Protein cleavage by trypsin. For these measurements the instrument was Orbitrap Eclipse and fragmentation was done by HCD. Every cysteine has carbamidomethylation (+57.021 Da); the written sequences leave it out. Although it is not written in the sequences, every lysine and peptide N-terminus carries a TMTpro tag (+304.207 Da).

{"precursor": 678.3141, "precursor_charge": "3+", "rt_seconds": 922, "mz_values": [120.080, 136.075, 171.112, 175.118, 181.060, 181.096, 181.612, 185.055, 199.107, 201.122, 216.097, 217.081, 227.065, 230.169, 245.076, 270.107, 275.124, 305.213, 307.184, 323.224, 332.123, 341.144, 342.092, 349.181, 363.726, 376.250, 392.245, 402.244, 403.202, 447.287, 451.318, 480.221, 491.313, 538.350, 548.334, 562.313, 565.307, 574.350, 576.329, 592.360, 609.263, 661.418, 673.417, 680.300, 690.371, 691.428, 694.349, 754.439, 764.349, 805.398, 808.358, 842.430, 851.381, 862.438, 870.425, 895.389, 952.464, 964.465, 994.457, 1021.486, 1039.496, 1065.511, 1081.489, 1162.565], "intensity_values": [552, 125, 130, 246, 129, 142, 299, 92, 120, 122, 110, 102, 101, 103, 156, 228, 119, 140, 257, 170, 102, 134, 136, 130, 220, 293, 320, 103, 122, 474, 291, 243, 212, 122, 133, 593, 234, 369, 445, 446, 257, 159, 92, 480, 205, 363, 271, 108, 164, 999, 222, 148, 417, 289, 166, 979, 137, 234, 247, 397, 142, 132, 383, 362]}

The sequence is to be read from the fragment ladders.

The precursor ion at m/z 678.3141 carries charge 3+, so its neutral mass is 2031.920 Da.

The y series goes from the C-terminus, and its starting value is water plus a proton (19.018):
y1 175.118: +156.100 = R
y3 349.181: +174.063 = tentatively S + S
y4 480.221: +131.040 = M
y5 609.263: +129.042 = E
y6 680.300: +71.037 = A
y7 808.358: +128.058 = Q
y8 895.389: +87.031 = S
y9 994.457: +99.068 = V
y10 1081.489: +87.032 = S
Whole peptide (MH+) minus the last y ion: 951.44 = an open gap

b series (read from the N-terminus; start 1.007, a proton):
b1 376.250: +375.243 = A with the terminal +304.21
b2 447.287: +71.037 = A
b3 576.329: +129.042 = E
b4 690.371: +114.042 = N
b5 805.398: +115.027 = D
b6 952.464: +147.066 = F
b7 1039.496: +87.032 = S

Result: AAENDFSVSQAEM[174.063 Da]R, incomplete where a mass is shown.

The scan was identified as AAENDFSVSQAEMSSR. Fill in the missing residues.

174.063: SS, 174.064 by calculation
Peptide mass: 2031.949 Da (calculated).

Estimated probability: 90%
Peak annotations: y1 175.118 | y3 349.181 | y4 480.221 | y5 609.263 | y6 680.300 | y7 808.358 | y8 895.389 | y9 994.457 | y10 1081.489 | b1 376.250 | b2 447.287 | b3 576.329 | b4 690.371 | b5 805.398 | b6 952.464 | b7 1039.496 | b7-H2O 1021.486 | a3 548.334 | int SQ 216.097 | immonium F 120.080 | intact tag 305.213